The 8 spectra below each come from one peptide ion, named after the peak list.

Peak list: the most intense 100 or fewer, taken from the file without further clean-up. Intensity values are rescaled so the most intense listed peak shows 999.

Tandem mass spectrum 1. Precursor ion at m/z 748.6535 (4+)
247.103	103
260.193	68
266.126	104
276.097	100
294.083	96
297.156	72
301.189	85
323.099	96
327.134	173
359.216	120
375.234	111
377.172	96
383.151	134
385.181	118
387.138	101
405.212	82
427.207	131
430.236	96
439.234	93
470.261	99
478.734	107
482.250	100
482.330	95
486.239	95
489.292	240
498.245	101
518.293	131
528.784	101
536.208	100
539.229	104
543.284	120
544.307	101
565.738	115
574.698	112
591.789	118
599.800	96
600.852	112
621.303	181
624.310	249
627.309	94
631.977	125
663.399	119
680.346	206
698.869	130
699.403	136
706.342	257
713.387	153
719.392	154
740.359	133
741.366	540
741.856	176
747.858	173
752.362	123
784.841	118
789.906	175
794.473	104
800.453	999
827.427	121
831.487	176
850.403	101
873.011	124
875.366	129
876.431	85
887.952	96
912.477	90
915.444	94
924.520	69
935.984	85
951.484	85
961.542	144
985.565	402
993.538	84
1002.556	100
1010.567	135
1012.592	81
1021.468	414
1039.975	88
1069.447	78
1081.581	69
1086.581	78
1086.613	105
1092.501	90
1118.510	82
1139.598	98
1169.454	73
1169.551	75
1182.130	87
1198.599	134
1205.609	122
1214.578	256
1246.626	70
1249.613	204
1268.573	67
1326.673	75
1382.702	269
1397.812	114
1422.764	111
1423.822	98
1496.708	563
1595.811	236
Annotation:
y2 +LK: 260.193
y7: 800.453
y9 +GK: 985.565
y10 +T: 1086.613
y13 +PTI: 1397.812
y13^2: 699.403
y16^2 +YAL: 873.011
b6: 706.342
b8^2 +HQ: 486.239
b10^2 +LY: 624.310
b12^2 +YA: 741.366
y18-NH3^2: 1002.556
b15-H2O^2: 887.952
internal QLY: 405.212
internal PTITG: 470.261
Call: KEDPVHHQLYYALPTITGKPVDTQLK [90%]

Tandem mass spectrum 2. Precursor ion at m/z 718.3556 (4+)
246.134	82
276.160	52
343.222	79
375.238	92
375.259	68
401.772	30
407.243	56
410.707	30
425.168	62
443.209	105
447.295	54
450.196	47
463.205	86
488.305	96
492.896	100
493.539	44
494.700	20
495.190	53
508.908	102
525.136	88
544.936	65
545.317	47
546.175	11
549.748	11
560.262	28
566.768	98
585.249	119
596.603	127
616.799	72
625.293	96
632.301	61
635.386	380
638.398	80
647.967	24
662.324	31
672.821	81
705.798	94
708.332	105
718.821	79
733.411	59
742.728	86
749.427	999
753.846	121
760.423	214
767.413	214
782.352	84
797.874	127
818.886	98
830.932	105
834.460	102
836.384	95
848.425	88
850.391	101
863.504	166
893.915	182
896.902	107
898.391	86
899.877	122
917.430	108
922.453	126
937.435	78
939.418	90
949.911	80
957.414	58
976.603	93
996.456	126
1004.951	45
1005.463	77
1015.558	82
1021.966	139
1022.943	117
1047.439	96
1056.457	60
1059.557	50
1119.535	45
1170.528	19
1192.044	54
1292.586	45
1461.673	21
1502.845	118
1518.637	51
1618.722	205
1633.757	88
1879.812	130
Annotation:
y3 +VTR: 375.238
y5 +FL: 635.386
y6 +N: 749.427
y8^2 +LI: 488.305
b12^2: 753.846
b16^2: 1004.951
b19^2 +INF: 1192.044
b15-H2O^2: 939.418
b16-NH3^2: 996.456
Call: YFNPHYKPEMQAQC[Carbamidomethyl]TLINFLVTR [90%]

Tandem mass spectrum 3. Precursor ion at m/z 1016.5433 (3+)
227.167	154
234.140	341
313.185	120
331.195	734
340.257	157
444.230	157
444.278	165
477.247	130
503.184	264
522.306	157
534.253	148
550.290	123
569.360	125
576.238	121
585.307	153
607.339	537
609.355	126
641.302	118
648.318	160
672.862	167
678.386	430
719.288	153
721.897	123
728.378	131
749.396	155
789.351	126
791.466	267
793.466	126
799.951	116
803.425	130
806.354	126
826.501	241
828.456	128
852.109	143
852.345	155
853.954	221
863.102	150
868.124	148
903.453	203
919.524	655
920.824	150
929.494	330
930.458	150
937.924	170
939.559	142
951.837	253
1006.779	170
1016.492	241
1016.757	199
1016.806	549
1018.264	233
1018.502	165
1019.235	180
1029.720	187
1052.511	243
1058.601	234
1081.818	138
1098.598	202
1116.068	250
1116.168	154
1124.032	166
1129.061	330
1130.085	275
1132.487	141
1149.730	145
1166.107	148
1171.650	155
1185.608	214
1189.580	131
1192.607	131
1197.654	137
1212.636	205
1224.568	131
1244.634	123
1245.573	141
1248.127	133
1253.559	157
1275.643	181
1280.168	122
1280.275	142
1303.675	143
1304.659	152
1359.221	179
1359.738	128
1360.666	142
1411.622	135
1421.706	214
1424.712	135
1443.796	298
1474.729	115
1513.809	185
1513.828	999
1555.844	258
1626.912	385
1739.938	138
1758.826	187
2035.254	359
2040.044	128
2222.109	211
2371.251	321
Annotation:
y2 +SK: 234.140
y3 +P: 331.195
y4 +L: 444.278
y5 +Y: 607.339
y6 +A: 678.386
y7 +L: 791.466
y8 +Q: 919.524
y12: 1421.706
y14^2 +AL: 803.425
y20: 2222.109
y24^3: 903.453
b3 +ILI: 340.257
b5 +TQ: 569.360
b7 +EK: 826.501
b13^2: 721.897
b14 +A: 1513.828
b15 +L: 1626.912
b20^2: 1129.061
b21^2 +L: 1185.608
b24^2 +AYL: 1359.221
y3-H2O: 313.185
b22-NH3^2: 1212.636
Call: ILITQEKPSADFVALNDC[Carbamidomethyl]LQLAYLPSK [90%]

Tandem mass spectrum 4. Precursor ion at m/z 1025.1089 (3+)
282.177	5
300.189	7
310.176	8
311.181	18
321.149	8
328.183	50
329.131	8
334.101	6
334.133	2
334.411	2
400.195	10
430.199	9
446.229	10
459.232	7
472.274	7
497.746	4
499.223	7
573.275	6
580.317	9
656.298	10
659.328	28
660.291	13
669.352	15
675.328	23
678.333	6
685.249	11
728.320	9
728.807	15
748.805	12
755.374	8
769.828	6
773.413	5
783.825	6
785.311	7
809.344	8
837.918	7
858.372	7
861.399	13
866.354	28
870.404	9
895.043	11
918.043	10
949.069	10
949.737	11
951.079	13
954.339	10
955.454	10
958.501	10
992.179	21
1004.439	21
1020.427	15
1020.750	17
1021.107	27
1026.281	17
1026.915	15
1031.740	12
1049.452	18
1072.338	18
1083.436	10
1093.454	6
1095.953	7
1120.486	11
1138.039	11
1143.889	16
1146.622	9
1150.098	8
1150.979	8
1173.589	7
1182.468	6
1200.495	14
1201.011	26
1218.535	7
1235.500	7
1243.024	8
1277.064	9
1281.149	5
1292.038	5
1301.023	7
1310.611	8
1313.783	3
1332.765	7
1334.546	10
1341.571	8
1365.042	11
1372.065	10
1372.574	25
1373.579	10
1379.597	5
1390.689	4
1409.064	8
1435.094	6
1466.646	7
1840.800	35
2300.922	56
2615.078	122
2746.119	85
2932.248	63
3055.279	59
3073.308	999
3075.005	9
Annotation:
y5: 659.328
y8 +QM[Oxidation]D: 1049.452
y9 +A: 1120.486
y10 +D: 1235.500
y11 +H: 1372.574
y14^2 +DMI: 866.354
y18^2: 1093.454
y19 +D: 2300.922
y19^2: 1150.979
y20^2 +V: 1200.495
y22 +NT: 2615.078
y23 +M: 2746.119
y24^3 +V: 949.069
y25 +S: 2932.248
b3 +[Acetyl]-VSV: 328.183
b4 +M: 459.232
b5 +N: 573.275
y23-NH3^2: 1365.042
b3-H2O: 310.176
b6-H2O: 656.298
b7-H2O: 755.374
b8-H2O: 870.404
b18-NH3^2: 1004.439
a3: 300.189
prec: 3073.308
y11 isotope: 1373.579
Call: [Acetyl]-VSVMNTVDTSHEDMIHDAQM[Oxidation]DYYGTR [90%]

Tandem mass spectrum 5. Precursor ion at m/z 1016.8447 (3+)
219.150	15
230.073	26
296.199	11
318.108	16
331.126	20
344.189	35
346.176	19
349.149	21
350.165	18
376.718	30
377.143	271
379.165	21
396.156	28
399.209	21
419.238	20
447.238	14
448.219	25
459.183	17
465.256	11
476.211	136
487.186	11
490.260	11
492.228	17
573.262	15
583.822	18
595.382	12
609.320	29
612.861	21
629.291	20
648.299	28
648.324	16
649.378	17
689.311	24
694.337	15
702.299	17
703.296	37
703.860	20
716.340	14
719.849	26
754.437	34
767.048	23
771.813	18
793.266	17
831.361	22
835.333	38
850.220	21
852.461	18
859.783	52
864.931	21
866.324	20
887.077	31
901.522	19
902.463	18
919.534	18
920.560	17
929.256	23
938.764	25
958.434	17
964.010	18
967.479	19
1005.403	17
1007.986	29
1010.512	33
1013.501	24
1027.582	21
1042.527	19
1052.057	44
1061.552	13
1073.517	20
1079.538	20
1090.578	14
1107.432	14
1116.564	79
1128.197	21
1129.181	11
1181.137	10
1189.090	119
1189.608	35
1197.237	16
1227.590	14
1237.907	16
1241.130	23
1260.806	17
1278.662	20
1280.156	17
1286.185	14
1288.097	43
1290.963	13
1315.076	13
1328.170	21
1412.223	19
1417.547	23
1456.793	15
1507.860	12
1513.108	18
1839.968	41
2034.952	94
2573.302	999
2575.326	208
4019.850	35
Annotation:
y3 +FPR: 419.238
y8: 919.534
y13: 1507.860
y13^2: 754.437
y16 +NSM: 1839.968
y17^2 +S: 964.010
y21^2: 1189.090
y23 +PV: 2573.302
b2 +ND: 230.073
b3 +F: 377.143
b4 +V: 476.211
b5 +P: 573.262
y8-H2O: 901.522
y19-NH3^2: 1042.527
y24-NH3^2: 1328.170
b4-NH3: 459.183
a3: 349.149
a4: 448.219
internal TFQI: 490.260
Call: NDFVPVFESSSNSMTFQIVTGLTKFPR [90%]

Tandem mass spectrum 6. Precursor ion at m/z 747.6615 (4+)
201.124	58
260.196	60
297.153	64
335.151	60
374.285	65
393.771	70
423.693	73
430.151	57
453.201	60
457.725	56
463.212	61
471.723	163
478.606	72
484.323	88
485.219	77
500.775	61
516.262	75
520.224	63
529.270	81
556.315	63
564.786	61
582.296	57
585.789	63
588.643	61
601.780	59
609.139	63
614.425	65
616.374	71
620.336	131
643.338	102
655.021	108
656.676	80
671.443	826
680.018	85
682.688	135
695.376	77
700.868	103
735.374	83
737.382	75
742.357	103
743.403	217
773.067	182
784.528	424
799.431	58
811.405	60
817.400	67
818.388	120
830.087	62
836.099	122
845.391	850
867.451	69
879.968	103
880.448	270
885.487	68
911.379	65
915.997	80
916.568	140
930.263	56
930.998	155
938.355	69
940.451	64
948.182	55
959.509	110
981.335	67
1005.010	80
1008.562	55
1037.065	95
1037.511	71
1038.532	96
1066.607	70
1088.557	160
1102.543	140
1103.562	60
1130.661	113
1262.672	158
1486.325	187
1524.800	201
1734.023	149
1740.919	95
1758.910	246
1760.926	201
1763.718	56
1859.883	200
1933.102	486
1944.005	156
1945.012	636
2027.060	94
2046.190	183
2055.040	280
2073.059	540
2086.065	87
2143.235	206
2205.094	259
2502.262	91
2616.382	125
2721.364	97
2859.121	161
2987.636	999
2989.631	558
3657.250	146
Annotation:
y2 +LK: 260.196
y5 +QII: 614.425
y6 +G: 671.443
y7 +I: 784.528
y10 +SQM: 1130.661
y17: 1933.102
y18 +L: 2046.190
y19 +P: 2143.235
y23^3: 885.487
b6: 845.391
b7^2 +P: 471.723
b12: 1524.800
b14 +PH: 1758.910
b16 +VS: 1945.012
b17 +Q: 2073.059
b18^2 +M: 1102.543
b18^3: 735.374
b19^3 +I: 773.067
b21 +GQ: 2502.262
b7-NH3^2: 463.212
b8-H2O: 1037.511
b17-H2O: 2055.040
a6: 817.400
prec-NH3^4: 743.403
prec: 2987.636
internal PEEP: 453.201
Call: FWRPEEPLEAIRPHVSQMIGQIILK [99%]

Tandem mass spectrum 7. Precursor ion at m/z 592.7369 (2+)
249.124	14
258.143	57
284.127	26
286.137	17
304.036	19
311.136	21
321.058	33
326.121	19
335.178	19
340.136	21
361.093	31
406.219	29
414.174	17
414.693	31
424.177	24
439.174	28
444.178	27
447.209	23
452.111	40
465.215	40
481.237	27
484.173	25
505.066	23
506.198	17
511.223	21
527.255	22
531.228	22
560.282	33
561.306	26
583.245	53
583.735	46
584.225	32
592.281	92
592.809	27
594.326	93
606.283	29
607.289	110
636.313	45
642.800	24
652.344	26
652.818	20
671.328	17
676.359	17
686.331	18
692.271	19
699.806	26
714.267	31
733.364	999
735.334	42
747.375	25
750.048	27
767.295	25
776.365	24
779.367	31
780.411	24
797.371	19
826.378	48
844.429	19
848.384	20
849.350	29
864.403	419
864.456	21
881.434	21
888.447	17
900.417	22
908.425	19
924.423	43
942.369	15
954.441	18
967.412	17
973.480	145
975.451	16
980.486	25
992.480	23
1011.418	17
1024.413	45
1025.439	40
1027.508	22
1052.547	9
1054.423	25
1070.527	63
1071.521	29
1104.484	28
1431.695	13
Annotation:
y5: 636.313
y6 +P: 733.364
y7 +M: 864.403
b3 +C[Carbamidomethyl]C[Carbamidomethyl]M: 452.111
prec-H2O^2: 583.735
prec-NH3^2: 584.225
Call: C[Carbamidomethyl]C[Carbamidomethyl]MPSC[Carbamidomethyl]TLR [90%]

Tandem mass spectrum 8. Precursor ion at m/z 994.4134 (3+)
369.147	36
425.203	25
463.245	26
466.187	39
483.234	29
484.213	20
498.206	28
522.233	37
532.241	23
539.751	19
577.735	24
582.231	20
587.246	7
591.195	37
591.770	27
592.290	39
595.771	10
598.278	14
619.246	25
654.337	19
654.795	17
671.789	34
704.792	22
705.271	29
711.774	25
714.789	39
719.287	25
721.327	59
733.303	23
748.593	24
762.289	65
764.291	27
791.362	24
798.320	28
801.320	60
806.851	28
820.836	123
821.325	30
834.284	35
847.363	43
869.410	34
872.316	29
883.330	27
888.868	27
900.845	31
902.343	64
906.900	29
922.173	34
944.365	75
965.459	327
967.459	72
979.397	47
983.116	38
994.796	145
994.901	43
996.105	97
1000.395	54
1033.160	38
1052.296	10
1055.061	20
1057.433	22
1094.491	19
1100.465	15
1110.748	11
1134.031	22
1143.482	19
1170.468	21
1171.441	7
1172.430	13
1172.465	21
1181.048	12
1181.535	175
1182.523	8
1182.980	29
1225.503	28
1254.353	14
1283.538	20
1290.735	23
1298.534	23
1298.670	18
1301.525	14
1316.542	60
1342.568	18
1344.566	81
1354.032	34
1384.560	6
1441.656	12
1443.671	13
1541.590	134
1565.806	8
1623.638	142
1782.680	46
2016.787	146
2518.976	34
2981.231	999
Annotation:
y4: 463.245
y5 +E: 592.290
y6 +E: 721.327
y8 +PF: 965.459
y8^2: 483.234
y9 +E: 1094.491
y10 +S: 1181.535
b4: 498.206
b10: 1170.468
b11 +Q: 1298.534
b13 +QD: 1541.590
b14^2 +V: 820.836
b15^2 +C[Carbamidomethyl]: 900.845
b16^2 +S: 944.365
b17 +E: 2016.787
b18^2 +P: 1057.433
b21 +FEE: 2518.976
b23^2 +TS: 1354.032
y22-NH3^2: 1283.538
b12-H2O^2: 704.792
b12-NH3^2: 705.271
b13-H2O^2: 762.289
b14-NH3: 1623.638
b15-H2O: 1782.680
b22-H2O^2: 1301.525
prec: 2981.231
Call: TC[Carbamidomethyl]HVGDENQEQQDVC[Carbamidomethyl]SEPFEETSQK [99%]

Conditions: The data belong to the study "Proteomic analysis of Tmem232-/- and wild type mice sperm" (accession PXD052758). Species: Mus musculus. The study asks how loss of the transmembrane protein TMEM232 causes immotile, malformed sperm and male infertility in mice. Sperm from caudal epididymides of three Tmem232 knockout and three wild-type adult mice were compared by TMT-labelled quantitative proteomics. Enzyme used for proteolysis: trypsin. The instrument in this experiment was timsTOF Pro. The peak lists were processed by MaxQuant, which moves fragments of known charge to their 1+ m/z.